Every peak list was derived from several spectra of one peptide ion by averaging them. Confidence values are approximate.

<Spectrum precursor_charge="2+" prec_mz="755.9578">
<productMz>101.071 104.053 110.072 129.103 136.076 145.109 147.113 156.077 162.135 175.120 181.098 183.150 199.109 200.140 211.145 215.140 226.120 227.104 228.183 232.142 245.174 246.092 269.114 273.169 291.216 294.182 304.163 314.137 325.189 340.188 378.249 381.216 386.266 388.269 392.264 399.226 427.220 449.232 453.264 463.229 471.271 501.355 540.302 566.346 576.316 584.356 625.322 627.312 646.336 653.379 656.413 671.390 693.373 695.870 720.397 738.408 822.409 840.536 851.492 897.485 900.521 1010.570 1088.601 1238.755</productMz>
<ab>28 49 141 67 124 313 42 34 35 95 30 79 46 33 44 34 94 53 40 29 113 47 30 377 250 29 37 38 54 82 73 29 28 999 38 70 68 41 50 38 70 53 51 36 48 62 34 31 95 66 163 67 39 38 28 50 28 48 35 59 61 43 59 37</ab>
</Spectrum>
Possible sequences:
#1 [iTRAQ4plex]-QPTISPELIPK[iTRAQ4plex] 99%
Modifications: an iTRAQ 4-plex tag on the N-terminus and an iTRAQ 4-plex tag on K11 | Chemical formula: C64[13C]6H119N15[15N]2O19 | Matched intensity: 63% | Backbone bonds with an ion: 8 of 10 | Order taken from the database: P2-T3, P6-E7
Interpreted peaks: y1 at 291.216, y2 at 388.269, y3 at 501.355, y6 at 840.536, y10 at 1238.755, b1 at 273.169, b3 at 471.271, b4 at 584.356, b5 at 671.390, b7 at 897.485, b8 at 1010.570, b3-H2O at 453.264, b4-H2O at 566.346, b5-H2O at 653.379, a1 at 245.174, int PT-H2O at 181.098, int IP-CO at 183.150, int PT at 199.109, int IP at 211.145, int TI at 215.140, int PE at 227.104, int SPE at 314.137, int PEL at 340.188, int PTIS at 399.226, int ISPE at 427.220, int PTISPE at 625.322, imm Q at 101.071, whole tag at 145.109

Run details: The sample originates from Plasmodium falciparum. Which fragmentation method? HCD.